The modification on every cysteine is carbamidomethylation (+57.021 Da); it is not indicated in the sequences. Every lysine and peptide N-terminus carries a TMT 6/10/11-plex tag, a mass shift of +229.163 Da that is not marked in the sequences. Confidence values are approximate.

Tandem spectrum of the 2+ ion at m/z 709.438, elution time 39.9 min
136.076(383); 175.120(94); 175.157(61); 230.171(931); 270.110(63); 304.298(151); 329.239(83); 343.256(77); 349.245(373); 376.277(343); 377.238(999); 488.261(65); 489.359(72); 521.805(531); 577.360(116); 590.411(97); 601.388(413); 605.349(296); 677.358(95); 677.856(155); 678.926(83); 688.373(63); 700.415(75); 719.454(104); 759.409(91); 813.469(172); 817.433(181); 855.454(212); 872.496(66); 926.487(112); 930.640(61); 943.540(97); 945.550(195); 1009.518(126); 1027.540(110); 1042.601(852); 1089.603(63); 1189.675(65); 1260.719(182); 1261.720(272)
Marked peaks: 230.171 whole tag, 376.277 y_1, 488.261 b_2, 688.373 b_4, 759.409 b_5, 872.496 b_6, 943.540 b_7, 1042.601 b_8
ID: EESLALAVK (0.99)
Cleavages seen: 6 of 8
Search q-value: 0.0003
Measured neutral mass: 1416.861 Da

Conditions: Biological source: Rattus norvegicus. The protease here was trypsin. The fragmentation method was HCD, and the measurements were made on Q Exactive HF.